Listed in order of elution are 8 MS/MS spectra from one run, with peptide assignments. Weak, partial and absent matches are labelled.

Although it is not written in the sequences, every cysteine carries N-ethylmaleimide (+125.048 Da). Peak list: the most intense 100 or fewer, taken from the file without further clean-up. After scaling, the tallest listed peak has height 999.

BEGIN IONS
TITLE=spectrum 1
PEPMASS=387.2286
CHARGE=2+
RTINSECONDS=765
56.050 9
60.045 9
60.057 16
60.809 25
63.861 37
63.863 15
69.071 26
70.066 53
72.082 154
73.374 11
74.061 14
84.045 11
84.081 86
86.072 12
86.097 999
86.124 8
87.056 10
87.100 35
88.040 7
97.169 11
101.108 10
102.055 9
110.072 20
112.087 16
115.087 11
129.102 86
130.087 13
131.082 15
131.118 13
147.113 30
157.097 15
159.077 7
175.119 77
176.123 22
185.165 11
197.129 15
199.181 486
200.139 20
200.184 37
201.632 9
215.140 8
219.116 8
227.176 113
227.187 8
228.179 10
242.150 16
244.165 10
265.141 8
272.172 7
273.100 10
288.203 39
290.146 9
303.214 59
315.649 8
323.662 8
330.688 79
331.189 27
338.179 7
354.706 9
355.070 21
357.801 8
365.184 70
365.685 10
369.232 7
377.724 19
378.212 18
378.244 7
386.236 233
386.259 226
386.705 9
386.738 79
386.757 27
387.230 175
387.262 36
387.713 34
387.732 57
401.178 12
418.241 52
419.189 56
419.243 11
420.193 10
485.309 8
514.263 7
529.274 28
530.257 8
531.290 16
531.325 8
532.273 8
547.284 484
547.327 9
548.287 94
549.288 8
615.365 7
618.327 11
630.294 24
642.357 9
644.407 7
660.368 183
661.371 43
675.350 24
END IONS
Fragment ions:
* 175.119 = y1 +R
* 288.203 = y2 +I
* 547.284 = y5 +SDG
* 660.368 = y6 +I
* 330.688 = y6(2+)
* 227.176 = b2 +LI
* 529.274 = y5-H2O
* 530.257 = y5-NH3
* 265.141 = y5-H2O(2+)
* 642.357 = y6-H2O
* 199.181 = a2
* 387.230 = precursor(2+)
* 60.045 = S immonium
* 86.097 = L/I immonium
* 88.040 = D immonium
* 112.087 = R-NH3 immonium
* 87.100 = L/I immonium M+1
* 176.123 = y1 M+1
* 200.184 = a2 M+1
* 228.179 = b2 M+1
* 331.189 = y6(2+) M+1
* 387.732 = precursor(2+) M+1
* 548.287 = y5 M+1
* 549.288 = y5 M+2
* 661.371 = y6 M+1
Proposed peptides:
1. LISDGIR (doubtful)

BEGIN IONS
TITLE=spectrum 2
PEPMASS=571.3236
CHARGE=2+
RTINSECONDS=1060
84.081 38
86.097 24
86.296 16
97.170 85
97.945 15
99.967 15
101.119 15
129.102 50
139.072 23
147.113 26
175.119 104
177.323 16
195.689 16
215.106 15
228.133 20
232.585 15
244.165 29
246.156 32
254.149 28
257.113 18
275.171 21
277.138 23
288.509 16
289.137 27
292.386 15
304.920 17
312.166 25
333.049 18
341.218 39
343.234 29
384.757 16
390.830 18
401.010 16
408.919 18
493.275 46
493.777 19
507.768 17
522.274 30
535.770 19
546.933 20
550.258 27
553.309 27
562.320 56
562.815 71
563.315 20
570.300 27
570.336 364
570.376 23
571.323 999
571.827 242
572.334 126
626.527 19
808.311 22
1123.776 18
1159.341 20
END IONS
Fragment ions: nothing assigned
Proposed peptides: unknown

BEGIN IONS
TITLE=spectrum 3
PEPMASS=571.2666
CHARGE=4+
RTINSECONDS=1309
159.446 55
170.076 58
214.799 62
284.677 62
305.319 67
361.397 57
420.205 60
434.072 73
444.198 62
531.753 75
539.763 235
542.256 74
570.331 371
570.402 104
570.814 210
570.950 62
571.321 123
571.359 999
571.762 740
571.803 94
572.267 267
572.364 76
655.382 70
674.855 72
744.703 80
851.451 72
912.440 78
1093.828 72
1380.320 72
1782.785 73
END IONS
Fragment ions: nothing assigned
Proposed peptides: unknown

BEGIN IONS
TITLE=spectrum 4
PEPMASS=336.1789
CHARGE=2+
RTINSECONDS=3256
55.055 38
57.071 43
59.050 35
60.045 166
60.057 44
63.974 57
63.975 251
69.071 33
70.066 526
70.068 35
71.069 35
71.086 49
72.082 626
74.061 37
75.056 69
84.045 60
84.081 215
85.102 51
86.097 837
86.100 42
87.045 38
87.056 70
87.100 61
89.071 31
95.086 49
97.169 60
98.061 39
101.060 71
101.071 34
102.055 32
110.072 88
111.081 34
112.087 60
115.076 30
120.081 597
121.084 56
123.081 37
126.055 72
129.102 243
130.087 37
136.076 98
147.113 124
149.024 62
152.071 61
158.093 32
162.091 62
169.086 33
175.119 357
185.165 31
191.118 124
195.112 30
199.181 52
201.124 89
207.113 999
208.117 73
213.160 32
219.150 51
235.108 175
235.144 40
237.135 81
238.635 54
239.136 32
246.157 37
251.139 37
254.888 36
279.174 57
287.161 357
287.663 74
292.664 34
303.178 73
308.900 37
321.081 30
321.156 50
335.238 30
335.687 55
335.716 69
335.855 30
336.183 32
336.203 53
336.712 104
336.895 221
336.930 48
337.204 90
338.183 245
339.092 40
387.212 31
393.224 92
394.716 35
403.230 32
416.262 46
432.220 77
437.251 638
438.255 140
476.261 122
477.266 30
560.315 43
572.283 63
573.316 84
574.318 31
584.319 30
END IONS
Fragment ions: nothing assigned
Proposed peptides: no reliable match

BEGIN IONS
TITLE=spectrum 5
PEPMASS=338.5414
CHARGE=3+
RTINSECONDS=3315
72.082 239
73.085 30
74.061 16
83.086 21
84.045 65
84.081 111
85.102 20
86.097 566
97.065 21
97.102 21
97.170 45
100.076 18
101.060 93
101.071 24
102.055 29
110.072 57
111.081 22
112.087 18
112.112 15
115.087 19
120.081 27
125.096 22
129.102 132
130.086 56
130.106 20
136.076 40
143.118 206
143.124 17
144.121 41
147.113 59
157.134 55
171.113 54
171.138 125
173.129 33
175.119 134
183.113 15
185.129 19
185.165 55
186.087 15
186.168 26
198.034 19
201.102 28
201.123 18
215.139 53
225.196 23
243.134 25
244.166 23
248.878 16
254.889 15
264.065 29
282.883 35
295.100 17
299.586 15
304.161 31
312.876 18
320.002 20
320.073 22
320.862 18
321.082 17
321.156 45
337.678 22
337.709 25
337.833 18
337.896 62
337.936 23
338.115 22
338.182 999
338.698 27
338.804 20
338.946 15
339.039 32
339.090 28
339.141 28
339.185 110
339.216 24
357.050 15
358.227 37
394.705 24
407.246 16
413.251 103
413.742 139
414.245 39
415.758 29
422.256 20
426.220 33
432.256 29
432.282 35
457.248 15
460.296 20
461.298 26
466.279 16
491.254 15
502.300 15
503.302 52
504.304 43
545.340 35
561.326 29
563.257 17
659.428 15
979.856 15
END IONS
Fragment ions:
* 175.119 = y1 +R
* 304.161 = y2 +E
* 432.256 = y3 +K
* 545.340 = y4 +I
* 358.227 = y6(2+) +GL
* 422.256 = y7(2+) +Q
* 171.113 = b2 +AV
* 414.245 = y3-H2O
* 413.251 = y7-H2O(2+)
* 413.742 = y7-NH3(2+)
* 143.118 = a2
* 72.082 = V immonium
* 84.045 = E-H2O immonium
* 84.081 = K-NH3 immonium
* 86.097 = L/I immonium
* 101.071 = Q immonium
* 102.055 = E immonium
* 112.087 = R-NH3 immonium
* 73.085 = V immonium M+1
* 144.121 = a2 M+1
Proposed peptides:
1. AVQGLIKER (leaning)

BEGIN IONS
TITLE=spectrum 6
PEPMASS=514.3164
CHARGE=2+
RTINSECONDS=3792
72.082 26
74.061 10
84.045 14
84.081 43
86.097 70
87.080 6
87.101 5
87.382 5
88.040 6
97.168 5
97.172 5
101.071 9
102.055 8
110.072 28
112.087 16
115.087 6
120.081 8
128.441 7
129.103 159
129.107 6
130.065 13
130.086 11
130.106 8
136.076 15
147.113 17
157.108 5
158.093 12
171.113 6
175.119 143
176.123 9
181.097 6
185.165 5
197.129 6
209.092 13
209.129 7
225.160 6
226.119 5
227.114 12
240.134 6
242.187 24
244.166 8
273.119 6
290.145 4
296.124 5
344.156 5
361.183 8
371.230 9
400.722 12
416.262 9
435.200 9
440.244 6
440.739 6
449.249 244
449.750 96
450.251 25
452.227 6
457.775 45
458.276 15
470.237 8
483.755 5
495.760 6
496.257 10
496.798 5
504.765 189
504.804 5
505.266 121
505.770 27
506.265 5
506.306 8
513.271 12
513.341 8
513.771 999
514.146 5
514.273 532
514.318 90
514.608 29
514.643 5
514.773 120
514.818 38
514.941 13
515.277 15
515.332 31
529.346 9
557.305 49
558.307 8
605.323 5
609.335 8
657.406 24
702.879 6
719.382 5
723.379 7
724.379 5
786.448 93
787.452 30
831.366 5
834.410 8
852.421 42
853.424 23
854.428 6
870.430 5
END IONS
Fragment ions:
* 175.119 = y1 +R
* 416.262 = y3 +QI
* 529.346 = y4 +L
* 657.406 = y5 +Q
* 786.448 = y6 +E
* 457.775 = y7(2+) +K
* 242.187 = b2 +LK
* 371.230 = b3 +E
* 157.108 = y1-H2O
* 158.093 = y1-NH3
* 225.160 = b2-NH3
* 514.318 = precursor(2+)
* 84.045 = E-H2O immonium
* 84.081 = K-NH3 immonium
* 86.097 = L/I immonium
* 101.071 = Q immonium
* 102.055 = E immonium
* 112.087 = R-NH3 immonium
* 87.101 = L/I immonium M+1
* 176.123 = y1 M+1
* 458.276 = y7(2+) M+1
* 787.452 = y6 M+1
Proposed peptides:
1. LKEQLQIR (fairly confident)

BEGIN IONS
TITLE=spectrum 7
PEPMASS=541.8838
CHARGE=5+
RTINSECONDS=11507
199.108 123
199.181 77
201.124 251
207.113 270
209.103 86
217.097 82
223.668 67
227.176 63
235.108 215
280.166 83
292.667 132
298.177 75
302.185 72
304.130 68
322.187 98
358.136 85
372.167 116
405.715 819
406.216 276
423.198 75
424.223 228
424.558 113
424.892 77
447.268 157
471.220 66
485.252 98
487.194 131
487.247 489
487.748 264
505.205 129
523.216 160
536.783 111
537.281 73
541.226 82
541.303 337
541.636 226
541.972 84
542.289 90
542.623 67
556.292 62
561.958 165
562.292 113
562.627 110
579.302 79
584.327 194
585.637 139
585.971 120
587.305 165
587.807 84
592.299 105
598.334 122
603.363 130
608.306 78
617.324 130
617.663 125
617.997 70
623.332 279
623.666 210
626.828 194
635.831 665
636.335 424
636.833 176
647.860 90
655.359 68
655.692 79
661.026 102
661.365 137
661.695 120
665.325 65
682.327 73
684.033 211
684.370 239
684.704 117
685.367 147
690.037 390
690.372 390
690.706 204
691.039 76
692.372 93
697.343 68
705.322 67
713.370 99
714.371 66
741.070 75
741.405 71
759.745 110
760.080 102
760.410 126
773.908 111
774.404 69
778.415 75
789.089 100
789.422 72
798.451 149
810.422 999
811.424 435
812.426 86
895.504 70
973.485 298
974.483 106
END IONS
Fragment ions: nothing assigned
Proposed peptides: none found

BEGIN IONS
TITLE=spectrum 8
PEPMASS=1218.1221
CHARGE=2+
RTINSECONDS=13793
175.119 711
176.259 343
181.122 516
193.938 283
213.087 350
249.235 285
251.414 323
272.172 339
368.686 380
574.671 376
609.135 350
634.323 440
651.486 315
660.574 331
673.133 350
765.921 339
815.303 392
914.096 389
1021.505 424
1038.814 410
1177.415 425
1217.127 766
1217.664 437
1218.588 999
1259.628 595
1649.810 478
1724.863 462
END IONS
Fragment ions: nothing assigned
Proposed peptides: unidentified

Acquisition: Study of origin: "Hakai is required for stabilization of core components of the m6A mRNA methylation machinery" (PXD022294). Sample: Drosophila melanogaster. Sample details: strain: S2R+; material: cells; genotype: control knockdown (lacZ dsRNA). Enzymatic digestion was performed using trypsin. The instrument was Q Exactive Plus, and the fragmentation method was HCD.